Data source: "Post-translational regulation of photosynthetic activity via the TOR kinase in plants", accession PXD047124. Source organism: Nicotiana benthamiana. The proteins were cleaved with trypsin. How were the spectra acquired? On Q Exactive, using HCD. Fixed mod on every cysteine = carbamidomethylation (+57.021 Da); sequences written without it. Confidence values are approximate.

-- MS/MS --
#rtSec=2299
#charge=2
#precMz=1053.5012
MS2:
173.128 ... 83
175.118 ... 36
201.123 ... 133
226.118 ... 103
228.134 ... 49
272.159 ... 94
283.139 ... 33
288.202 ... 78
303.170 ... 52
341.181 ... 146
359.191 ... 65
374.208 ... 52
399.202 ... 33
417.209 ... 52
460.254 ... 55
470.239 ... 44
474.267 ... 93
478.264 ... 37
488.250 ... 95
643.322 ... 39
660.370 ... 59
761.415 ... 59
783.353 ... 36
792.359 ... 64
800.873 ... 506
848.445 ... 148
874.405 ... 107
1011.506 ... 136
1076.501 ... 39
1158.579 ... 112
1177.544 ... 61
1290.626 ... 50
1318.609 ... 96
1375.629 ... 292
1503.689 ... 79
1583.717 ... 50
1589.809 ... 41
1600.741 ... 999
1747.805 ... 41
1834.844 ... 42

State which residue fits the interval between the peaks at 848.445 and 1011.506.
Difference 163.061, in line with tyrosine (Y) (residue mass 163.063).

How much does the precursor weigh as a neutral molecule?
That works out to 2104.988 Da: (m/z − 1.00728) × 2.

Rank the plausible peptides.
SLASFPQGCFYSTSVGELR (0.99)

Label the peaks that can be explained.
175.118 y1
288.202 y2
474.267 y4
660.370 y6
761.415 y7
848.445 y8
1011.506 y9
1158.579 y10
1318.609 y11
1375.629 y12
1503.689 y13
1600.741 y14
800.873 y14^2
1747.805 y15
874.405 y15^2
1834.844 y16
201.123 b2
272.159 b3
359.191 b4
1583.717 y14-NH3
792.359 y14-NH3^2
341.181 b4-H2O
488.250 b5-H2O
173.128 a2
226.118 PQ internal
283.139 PQG internal